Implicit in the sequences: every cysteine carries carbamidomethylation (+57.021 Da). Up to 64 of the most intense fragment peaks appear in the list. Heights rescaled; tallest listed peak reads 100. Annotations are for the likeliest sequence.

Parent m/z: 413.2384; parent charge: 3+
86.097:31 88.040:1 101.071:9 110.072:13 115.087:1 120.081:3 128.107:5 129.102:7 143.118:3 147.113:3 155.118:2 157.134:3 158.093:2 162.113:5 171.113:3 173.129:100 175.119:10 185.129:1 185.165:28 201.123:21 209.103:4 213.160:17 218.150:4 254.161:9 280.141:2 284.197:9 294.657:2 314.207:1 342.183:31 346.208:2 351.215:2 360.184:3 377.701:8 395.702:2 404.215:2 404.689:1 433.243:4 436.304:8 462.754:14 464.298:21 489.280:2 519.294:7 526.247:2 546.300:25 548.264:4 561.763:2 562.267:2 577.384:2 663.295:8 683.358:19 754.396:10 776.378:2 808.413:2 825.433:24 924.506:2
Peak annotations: 175.12 y1, 489.28 y4, 546.30 y5, 683.36 y6, 342.18 y6++, 754.40 y7, 377.70 y7++, 825.43 y8, 924.51 y9, 462.75 y9++, 519.29 y10++, 201.12 b2, 314.21 b3, 158.09 y1-NH3, 808.41 y8-NH3, 404.22 y8-H2O++, 173.13 a2, 143.12 int VA-CO, 171.11 int VA, 185.17 int VL-CO, 209.10 int AH, 213.16 int VL, 280.14 int AAH, 284.20 int LVA, 86.10 immonium L/I, 110.07 immonium H
Best match: TVLVAAHGNSLR
P(correct): 99%
Formula: C53H92N18O16
Mass error: -0.4 ppm
Bonds covered: 8 of 11
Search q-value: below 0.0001
Protein's organism: Frankia alni
Neutral mass: 1236.693 Da
Order not shown by the fragments: T1-V2, N9-L11
Likely interfering peptide: RPPLLDDSGAAK (3+, m/z 413.90): 147.11 y1, 218.15 y2, 254.16 b2, 346.21 y4, 351.22 b3, 433.24 y5, 464.30 b4, 548.26 y6, 577.38 b5, 663.30 y7, 776.38 y8

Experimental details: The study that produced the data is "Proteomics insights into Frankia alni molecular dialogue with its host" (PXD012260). Sample organism: Frankia alni ACN14a. Sample details: strain: ACN14a. The digestion used trypsin. Mass spectrometer used: Q Exactive.